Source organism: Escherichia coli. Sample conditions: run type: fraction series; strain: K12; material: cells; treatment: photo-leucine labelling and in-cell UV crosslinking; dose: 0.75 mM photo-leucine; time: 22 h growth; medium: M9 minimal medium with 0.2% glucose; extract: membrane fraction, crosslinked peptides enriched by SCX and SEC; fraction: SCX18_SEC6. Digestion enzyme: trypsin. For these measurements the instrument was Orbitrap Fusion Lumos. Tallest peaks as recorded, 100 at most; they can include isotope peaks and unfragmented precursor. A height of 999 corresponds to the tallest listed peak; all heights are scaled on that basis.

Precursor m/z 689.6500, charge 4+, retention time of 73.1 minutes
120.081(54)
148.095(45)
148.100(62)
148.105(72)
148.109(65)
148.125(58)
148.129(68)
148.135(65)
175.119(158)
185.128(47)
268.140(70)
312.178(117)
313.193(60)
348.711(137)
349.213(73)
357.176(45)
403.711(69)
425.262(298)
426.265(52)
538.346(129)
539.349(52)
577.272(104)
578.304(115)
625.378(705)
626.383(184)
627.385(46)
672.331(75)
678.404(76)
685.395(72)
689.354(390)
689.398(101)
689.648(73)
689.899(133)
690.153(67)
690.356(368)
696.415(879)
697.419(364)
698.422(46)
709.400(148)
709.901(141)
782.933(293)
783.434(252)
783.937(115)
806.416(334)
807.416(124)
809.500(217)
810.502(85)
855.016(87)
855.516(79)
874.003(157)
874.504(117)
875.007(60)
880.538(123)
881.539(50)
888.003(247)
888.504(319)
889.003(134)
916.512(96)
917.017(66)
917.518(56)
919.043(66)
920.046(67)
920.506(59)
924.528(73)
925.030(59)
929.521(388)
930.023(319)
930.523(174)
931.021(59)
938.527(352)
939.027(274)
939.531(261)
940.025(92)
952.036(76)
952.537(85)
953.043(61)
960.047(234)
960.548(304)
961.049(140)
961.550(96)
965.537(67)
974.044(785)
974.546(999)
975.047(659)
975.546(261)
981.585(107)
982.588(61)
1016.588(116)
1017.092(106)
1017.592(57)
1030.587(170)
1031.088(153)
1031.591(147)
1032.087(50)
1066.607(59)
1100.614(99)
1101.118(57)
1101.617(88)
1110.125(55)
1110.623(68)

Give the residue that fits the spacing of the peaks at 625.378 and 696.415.
They sit 71.037 apart, and that matches alanine (A) (residue mass 71.037).

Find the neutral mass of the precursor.
Computed: 2754.571 Da. Method: (m/z − 1.00728) × 4.

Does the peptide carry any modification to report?
Yes, namely cyclisation to pyroglutamate on the N-terminus.

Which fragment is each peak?
175.119 y1; 312.178 y2; 425.262 y3; 538.346 y4; 625.378 y5; 313.193 y5^2; 696.415 y6; 348.711 y6^2; 809.500 y7; 880.538 y8; 981.585 y9; 855.016 y15^2; 919.043 y16^2; 268.140 b2; 578.304 b5; 806.416 b7; 403.711 b7^2; 709.400 b12^2; 782.933 b13^2; 888.003 b15^2; 938.527 b16^2; 974.044 b17^2; 1030.587 b18^2; 678.404 y6-18; 929.521 b16-18^2; 965.537 b17-17^2; 1100.614 b20-18^2; 685.395 precursor-17^4; 689.648 precursor^4; 185.128 int AI; 357.176 int DLQ; 120.081 immonium F; 349.213 y6^2 iso1; 426.265 y3 iso1; 539.349 y4 iso1; 626.383 y5 iso1; 627.385 y5 iso2; 689.899 precursor^4 iso1; 690.153 precursor^4 iso2; 697.419 y6 iso1; 698.422 y6 iso2; 709.901 b12^2 iso1; 783.434 b13^2 iso1; 783.937 b13^2 iso2; 807.416 b7 iso1; 810.502 y7 iso1; 855.516 y15^2 iso1; 881.539 y8 iso1; 888.504 b15^2 iso1; 889.003 b15^2 iso2; 930.023 b16-18^2 iso1; 930.523 b16-18^2 iso2; 931.021 b16-18^2 iso3; 939.027 b16^2 iso1; 939.531 b16^2 iso2; 940.025 b16^2 iso3; 974.546 b17^2 iso1; 975.047 b17^2 iso2; 975.546 b17^2 iso3; 982.588 y9 iso1; 1031.088 b18^2 iso1; 1031.591 b18^2 iso2; 1032.087 b18^2 iso3; 1101.118 b20-18^2 iso1; 1101.617 b20-18^2 iso2

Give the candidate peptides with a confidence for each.
[Gln->pyro-Glu]-QRPVNLDLQTIRFPITAIASILHR (firm, 99%)

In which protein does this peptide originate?
Succinate dehydrogenase cytochrome b556 subunit (sdhC, P69055), residues 8 to 31.

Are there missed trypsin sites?
1 skipped, after R12.